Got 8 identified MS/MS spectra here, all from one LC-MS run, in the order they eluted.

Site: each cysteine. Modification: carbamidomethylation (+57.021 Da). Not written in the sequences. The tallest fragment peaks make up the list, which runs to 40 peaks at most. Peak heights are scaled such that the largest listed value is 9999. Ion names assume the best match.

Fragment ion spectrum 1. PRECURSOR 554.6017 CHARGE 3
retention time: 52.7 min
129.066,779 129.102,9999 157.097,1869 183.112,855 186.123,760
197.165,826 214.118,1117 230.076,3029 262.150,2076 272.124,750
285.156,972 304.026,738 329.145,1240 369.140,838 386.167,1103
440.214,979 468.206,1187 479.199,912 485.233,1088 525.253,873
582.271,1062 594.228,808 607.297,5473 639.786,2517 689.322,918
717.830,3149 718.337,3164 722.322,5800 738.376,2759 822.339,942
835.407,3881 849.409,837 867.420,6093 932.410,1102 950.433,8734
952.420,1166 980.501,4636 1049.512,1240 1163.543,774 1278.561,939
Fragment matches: 607.297 is y5 | 722.322 is y6 | 835.407 is y7 | 950.433 is y8 | 1049.512 is y9 | 525.253 is y9++ | 1163.543 is y10 | 582.271 is y10++ | 1278.561 is y11 | 639.786 is y11++ | 689.322 is y12++ | 717.830 is y13++ | 129.066 is b2 | 285.156 is b4 | 129.102 is y1-H2O | 932.410 is y8-H2O | 157.097 is internal GV | 186.123 is internal NV-CO | 214.118 is internal NV | 230.076 is internal DN | 272.124 is internal GVD | 329.145 is internal VDN | 386.167 is internal GVDN | 718.337 is y13++ iso1
Candidate peptides:
1. AGVGVDNVDIDGCSRK | 99%
Intensity explained: 70% | Neutral mass: 1660.783 Da

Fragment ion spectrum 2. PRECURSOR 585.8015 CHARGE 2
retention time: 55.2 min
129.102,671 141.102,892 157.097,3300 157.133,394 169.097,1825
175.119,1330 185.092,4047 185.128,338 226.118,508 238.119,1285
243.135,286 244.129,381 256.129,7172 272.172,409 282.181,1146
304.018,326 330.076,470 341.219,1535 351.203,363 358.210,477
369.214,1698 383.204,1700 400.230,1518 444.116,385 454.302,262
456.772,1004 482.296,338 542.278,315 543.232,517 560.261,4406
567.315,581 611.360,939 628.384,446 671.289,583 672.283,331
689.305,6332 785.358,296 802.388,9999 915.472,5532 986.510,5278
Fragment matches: 175.119 is y1 | 400.230 is y3 | 560.261 is y4 | 689.305 is y5 | 802.388 is y6 | 915.472 is y7 | 986.510 is y8 | 185.092 is b2 | 256.129 is b3 | 369.214 is b4 | 482.296 is b5 | 383.204 is y3-NH3 | 543.232 is y4-NH3 | 671.289 is y5-H2O | 672.283 is y5-NH3 | 785.358 is y6-NH3 | 238.119 is b3-H2O | 351.203 is b4-H2O | 157.097 is a2 | 341.219 is a4 | 454.302 is a5 | 141.102 is internal PA-CO | 157.133 is internal AL-CO | 169.097 is internal PA | 185.128 is internal AL | 226.118 is internal PQ | 243.135 is internal LE | 282.181 is internal PAL
Candidate peptides:
1. SPALLECPQR | 99%
Intensity explained: 91% | Neutral mass: 1169.588 Da

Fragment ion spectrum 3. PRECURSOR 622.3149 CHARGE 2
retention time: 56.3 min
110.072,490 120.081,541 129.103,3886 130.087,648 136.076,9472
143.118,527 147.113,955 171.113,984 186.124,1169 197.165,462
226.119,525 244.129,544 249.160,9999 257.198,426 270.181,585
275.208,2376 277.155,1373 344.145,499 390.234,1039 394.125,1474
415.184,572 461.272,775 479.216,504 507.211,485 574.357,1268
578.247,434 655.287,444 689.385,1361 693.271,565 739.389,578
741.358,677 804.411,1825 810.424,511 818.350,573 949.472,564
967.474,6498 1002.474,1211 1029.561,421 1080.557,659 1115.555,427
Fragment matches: 147.113 is y1 | 275.208 is y2 | 390.234 is y3 | 461.272 is y4 | 574.357 is y5 | 689.385 is y6 | 804.411 is y7 | 967.474 is y8 | 1080.557 is y9 | 277.155 is b2 | 129.103 is y1-H2O | 130.087 is y1-NH3 | 257.198 is y2-H2O | 949.472 is y8-H2O | 249.160 is a2 | 244.129 is internal DK | 344.145 is internal DDL | 394.125 is internal YDD | 415.184 is internal DDLA | 507.211 is internal IYDD | 136.076 is Y immonium
Candidate peptides:
1. YIYDDLADKK | 99%
Intensity explained: 80% | Neutral mass: 1242.615 Da

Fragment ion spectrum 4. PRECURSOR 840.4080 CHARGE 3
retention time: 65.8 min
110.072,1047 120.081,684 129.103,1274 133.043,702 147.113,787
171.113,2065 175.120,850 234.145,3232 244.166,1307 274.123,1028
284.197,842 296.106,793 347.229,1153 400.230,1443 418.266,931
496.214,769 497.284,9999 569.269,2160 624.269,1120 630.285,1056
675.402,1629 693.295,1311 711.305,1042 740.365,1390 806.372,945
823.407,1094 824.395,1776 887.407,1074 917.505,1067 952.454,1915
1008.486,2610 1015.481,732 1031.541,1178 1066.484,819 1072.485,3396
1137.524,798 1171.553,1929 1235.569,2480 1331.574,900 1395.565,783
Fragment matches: 147.113 is y1 | 234.145 is y2 | 347.229 is y3 | 418.266 is y4 | 675.402 is y7 | 917.505 is y9 | 1031.541 is y10 | 496.214 is b4 | 624.269 is b5 | 711.305 is b6 | 824.395 is b7 | 952.454 is b8 | 1066.484 is b9 | 1137.524 is b10 | 569.269 is b10++ | 129.103 is y1-H2O | 693.295 is b6-H2O | 806.372 is b7-H2O | 110.072 is H immonium | 120.081 is F immonium
Candidate peptides:
1. HTQEQSLQNAM[Oxidation]GFNNQGSLAISK | 99%
Intensity explained: 41% | Neutral mass: 2518.202 Da
Probably co-isolated: VALCYGQM[Oxidation]NEPPGAR (2+), giving 171.113 is b2 | 175.120 is y1 | 284.197 is b3 | 400.230 is y4 | 497.284 is y5 | 740.365 is y7 | 887.407 is y8 | 1072.485 is y10

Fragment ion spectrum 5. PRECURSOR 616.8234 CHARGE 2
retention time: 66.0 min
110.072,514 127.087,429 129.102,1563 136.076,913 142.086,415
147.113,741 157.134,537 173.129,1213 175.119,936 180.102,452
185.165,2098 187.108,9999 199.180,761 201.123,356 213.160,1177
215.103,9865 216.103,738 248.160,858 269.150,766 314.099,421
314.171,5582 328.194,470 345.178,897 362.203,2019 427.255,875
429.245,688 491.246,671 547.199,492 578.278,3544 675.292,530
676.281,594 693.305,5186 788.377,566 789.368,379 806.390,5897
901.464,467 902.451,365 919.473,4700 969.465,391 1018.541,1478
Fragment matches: 147.113 is y1 | 248.160 is y2 | 362.203 is y3 | 491.246 is y4 | 578.278 is y5 | 693.305 is y6 | 806.390 is y7 | 919.473 is y8 | 1018.541 is y9 | 215.103 is b2 | 314.171 is b3 | 427.255 is b4 | 129.102 is y1-H2O | 345.178 is y3-NH3 | 675.292 is y6-H2O | 676.281 is y6-NH3 | 788.377 is y7-H2O | 789.368 is y7-NH3 | 901.464 is y8-H2O | 902.451 is y8-NH3 | 187.108 is a2 | 185.165 is internal VL-CO | 213.160 is internal VL
Candidate peptides:
1. DVVLIDSENTK | 99%
Intensity explained: 85% | Neutral mass: 1231.632 Da

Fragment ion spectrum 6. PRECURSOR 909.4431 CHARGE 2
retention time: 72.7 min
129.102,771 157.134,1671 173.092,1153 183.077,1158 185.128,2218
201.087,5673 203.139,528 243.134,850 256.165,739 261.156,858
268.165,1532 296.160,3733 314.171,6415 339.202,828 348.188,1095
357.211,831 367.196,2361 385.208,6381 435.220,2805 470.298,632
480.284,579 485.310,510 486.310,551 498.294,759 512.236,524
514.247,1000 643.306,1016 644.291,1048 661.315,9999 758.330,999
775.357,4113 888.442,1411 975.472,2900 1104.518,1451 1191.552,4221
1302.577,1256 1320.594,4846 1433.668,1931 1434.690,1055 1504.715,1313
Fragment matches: 261.156 is y2 | 348.188 is y3 | 435.220 is y4 | 661.315 is y6 | 775.357 is y7 | 888.442 is y8 | 975.472 is y9 | 1104.518 is y10 | 1191.552 is y11 | 1320.594 is y12 | 1433.668 is y13 | 1504.715 is y14 | 201.087 is b2 | 314.171 is b3 | 385.208 is b4 | 498.294 is b5 | 129.102 is y1-H2O | 643.306 is y6-H2O | 644.291 is y6-NH3 | 758.330 is y7-NH3 | 1302.577 is y12-H2O | 183.077 is b2-H2O | 296.160 is b3-H2O | 367.196 is b4-H2O | 480.284 is b5-H2O | 173.092 is a2 | 357.211 is a4 | 470.298 is a5 | 157.134 is internal AI-CO | 185.128 is internal AI | 243.134 is internal IE | 256.165 is internal AIA
Candidate peptides:
1. EAIAIESESINPESSNK | 99%
Intensity explained: 92% | Neutral mass: 1816.872 Da

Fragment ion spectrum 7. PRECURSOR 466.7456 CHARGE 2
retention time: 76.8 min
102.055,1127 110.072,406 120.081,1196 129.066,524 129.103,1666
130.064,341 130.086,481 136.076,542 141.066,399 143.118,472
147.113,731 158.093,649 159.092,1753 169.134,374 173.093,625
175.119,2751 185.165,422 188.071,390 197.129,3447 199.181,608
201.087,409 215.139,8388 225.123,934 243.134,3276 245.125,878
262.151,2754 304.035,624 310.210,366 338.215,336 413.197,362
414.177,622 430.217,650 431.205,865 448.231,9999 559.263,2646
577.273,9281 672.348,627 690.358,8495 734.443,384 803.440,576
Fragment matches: 175.119 is y1 | 262.151 is y2 | 448.231 is y3 | 577.273 is y4 | 690.358 is y5 | 803.440 is y6 | 243.134 is b2 | 158.093 is y1-NH3 | 245.125 is y2-NH3 | 430.217 is y3-H2O | 431.205 is y3-NH3 | 559.263 is y4-H2O | 672.348 is y5-H2O | 225.123 is b2-H2O | 102.055 is a1 | 215.139 is a2 | 159.092 is W immonium
Candidate peptides:
1. ELLEWSR | 99%
Intensity explained: 78% | Neutral mass: 931.477 Da

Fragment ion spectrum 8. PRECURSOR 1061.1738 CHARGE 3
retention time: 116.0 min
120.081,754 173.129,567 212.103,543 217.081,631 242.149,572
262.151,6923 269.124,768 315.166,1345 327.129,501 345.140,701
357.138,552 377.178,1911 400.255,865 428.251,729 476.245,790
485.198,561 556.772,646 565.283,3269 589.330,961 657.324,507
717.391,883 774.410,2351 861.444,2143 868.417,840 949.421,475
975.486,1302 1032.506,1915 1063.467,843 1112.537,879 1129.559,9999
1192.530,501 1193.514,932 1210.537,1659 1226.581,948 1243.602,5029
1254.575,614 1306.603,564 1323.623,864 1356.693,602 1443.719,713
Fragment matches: 262.151 is y2 | 377.178 is y3 | 476.245 is y4 | 589.330 is y5 | 717.391 is y7 | 774.410 is y8 | 861.444 is y9 | 975.486 is y10 | 1032.506 is y11 | 1129.559 is y12 | 565.283 is y12++ | 1243.602 is y13 | 1356.693 is y14 | 1443.719 is y15 | 315.166 is b4 | 428.251 is b5 | 657.324 is b7 | 949.421 is b9 | 1063.467 is b10 | 1210.537 is b11 | 1323.623 is b12 | 1112.537 is y12-NH3 | 556.772 is y12-NH3++ | 1226.581 is y13-NH3 | 1254.575 is y24-NH3++ | 1192.530 is b11-H2O | 1193.514 is b11-NH3 | 1306.603 is b12-NH3 | 400.255 is a5 | 212.103 is internal NP | 217.081 is internal TD | 242.149 is internal IQ | 269.124 is internal NPG | 327.129 is internal QTD-H2O | 345.140 is internal QTD | 120.081 is F immonium
Candidate peptides:
1. SGIGINDYENFIQTDASINPGNSGGALVDSR | 99%
Intensity explained: 96% | Neutral mass: 3180.500 Da

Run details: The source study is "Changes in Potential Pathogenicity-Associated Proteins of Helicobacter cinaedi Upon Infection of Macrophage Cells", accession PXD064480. The sample was prepared from Helicobacter cinaedi CCUG 18818 = ATCC BAA-847. Bacterial cells lysed in SDS/urea, reduced with DTT, alkylated with iodoacetamide, trypsin digested, StageTip desalted; nanoLC on 50 cm C18 column, Q Exactive HF-X DDA top-15 HCD; Mascot and X! Tandem search. Conditions of this sample: strain: ATCC BAA-847. Peptides were generated by digestion with trypsin.